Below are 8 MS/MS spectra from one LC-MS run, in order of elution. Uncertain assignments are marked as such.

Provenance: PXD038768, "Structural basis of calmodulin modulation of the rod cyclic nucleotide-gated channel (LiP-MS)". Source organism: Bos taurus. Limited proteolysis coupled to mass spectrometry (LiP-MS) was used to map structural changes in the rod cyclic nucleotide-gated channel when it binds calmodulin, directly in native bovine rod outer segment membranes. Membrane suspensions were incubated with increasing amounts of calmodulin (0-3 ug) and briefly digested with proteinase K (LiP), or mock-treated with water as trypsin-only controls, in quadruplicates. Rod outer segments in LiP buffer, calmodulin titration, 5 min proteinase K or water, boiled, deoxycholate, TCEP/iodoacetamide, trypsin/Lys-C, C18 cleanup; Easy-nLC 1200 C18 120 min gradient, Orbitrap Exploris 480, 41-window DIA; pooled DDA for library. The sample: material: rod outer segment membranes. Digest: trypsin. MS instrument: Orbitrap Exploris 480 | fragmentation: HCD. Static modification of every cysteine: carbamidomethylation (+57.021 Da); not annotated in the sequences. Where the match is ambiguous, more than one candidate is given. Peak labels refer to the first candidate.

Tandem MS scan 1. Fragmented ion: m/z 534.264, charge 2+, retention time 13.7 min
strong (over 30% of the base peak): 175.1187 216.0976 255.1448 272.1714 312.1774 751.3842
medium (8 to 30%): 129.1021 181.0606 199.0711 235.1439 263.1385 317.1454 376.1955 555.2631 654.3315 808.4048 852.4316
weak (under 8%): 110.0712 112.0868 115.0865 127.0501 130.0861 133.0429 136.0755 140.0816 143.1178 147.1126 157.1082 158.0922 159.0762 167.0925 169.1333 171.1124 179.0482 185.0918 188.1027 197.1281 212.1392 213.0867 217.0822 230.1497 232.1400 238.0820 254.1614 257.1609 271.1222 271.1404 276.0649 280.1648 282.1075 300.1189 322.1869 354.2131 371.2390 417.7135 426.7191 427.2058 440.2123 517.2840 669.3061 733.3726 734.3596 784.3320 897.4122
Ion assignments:
ion	m/z
y6	751.3842
b2	216.0976
y2	312.1774
y1	175.1187
y7	852.4316
y6²⁺	376.1955
y4	555.2631
y5	654.3315
b2-NH3	199.0711
b3	317.1454
imm(H)	110.0712
y1-NH3	158.0922
internal PV-CO	169.1333
y7-H2O²⁺	417.7135
internal PV	197.1281
y6-NH3	734.3596
imm(R-NH3)	112.0868
y7²⁺	426.7191
internal PVQD	440.2123
b3-NH3	300.1189
y1-H2O	157.1082
a2	188.1027
y3	427.2058
y6-H2O	733.3726
Ranked matches:
#1 SQTPVQDHR	secure
Modifications: none | Chemical formula: C43H70N16O16 | Explained intensity: 53% | Organism: Bos taurus

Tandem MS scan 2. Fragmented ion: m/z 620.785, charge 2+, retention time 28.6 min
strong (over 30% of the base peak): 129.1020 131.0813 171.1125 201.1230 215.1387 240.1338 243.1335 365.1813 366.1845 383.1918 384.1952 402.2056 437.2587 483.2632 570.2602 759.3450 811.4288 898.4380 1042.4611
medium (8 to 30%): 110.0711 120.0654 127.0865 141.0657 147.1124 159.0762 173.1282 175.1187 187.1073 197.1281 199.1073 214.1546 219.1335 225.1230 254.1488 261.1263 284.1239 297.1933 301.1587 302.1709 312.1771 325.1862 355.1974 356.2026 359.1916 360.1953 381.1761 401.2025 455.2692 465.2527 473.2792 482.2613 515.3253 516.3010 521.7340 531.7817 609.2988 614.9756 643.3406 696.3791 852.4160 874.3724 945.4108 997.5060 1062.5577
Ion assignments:
ion	m/z
y6	759.3450
y9	1042.4611
a2	171.1125
y10²⁺	570.2602
y1	175.1187
b2	199.1073
y9²⁺	521.7340
y7	874.3724
y8	945.4108
internal PAD	284.1239
internal PPAD	381.1761
Ranked matches:
#1 TPPADPTCPER	probable
Modifications: only the fixed ones | Chemical formula: C51H81N15O19S | Explained intensity: 22% | Organism: Bos taurus

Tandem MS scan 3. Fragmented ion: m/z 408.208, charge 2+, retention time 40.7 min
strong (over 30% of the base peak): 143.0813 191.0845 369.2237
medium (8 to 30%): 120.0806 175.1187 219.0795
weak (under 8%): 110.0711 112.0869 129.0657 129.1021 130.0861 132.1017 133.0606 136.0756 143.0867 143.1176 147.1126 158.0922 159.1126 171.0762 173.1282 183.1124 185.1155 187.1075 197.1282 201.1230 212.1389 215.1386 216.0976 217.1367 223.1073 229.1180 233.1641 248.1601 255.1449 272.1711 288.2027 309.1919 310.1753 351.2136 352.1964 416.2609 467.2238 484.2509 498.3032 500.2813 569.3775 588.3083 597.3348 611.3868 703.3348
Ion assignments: none made
Ranked matches: unidentified

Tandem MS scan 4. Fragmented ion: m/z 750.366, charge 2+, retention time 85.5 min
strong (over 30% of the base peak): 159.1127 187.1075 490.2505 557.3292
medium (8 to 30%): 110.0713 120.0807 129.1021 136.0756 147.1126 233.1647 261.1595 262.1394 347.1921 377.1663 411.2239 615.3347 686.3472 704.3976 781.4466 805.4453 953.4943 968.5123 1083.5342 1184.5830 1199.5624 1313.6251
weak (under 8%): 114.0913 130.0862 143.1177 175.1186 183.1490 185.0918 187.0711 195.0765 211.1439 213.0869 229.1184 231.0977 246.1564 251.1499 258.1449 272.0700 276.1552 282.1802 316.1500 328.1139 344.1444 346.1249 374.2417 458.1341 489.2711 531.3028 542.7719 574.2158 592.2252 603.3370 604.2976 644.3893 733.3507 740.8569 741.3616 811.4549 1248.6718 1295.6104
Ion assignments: none made
Ranked matches: unassigned

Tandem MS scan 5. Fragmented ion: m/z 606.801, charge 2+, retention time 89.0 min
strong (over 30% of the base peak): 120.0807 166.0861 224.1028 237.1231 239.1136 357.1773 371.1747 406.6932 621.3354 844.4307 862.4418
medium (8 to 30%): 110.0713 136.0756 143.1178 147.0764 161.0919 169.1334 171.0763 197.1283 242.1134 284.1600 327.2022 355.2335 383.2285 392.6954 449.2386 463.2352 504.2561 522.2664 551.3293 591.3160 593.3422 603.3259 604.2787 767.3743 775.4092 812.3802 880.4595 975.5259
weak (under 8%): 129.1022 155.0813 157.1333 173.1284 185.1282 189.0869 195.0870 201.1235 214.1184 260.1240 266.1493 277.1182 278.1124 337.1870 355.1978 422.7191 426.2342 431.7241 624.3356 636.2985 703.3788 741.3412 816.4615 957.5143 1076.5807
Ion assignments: none made
Ranked matches: no peptide assigned

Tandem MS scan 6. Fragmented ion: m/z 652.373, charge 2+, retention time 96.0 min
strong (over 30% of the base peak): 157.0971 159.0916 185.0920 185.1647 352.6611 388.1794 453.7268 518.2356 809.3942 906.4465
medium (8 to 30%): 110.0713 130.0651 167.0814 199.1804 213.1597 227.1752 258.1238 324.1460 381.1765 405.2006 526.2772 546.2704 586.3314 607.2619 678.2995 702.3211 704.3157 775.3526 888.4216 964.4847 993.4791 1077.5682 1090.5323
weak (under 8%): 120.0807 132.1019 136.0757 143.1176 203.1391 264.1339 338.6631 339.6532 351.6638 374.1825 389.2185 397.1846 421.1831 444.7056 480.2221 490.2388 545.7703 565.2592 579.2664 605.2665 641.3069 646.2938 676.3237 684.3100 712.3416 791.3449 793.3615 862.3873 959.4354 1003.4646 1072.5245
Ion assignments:
ion	m/z
y10	964.4847
a2	199.1804
y11	1077.5682
b2	227.1752
y6	586.3314
imm(F)	120.0807
Ranked matches:
#1 ILIGSSFPLSGGR	outside chance

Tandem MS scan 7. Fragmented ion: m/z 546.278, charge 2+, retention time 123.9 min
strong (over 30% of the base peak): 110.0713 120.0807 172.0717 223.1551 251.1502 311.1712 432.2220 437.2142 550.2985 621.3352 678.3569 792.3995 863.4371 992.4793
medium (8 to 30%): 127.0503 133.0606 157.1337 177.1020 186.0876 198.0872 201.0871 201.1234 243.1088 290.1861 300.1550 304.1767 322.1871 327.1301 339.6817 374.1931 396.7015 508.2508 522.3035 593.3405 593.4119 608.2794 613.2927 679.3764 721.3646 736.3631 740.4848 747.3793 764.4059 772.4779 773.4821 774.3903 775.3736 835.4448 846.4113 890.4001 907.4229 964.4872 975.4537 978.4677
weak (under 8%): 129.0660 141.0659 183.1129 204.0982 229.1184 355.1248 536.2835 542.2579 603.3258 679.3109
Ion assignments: none made
Ranked matches: no reliable match

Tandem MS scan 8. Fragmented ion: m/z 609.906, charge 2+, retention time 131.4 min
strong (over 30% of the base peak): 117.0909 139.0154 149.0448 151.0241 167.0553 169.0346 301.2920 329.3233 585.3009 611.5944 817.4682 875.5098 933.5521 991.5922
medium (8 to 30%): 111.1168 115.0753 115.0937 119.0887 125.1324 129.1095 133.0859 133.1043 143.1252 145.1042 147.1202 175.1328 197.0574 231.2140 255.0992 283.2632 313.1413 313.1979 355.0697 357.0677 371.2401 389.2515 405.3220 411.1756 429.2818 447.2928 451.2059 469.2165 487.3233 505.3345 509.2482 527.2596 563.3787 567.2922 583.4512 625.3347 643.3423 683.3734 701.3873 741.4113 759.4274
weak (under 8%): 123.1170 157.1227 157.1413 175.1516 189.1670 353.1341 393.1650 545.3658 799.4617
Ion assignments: none made
Ranked matches: none found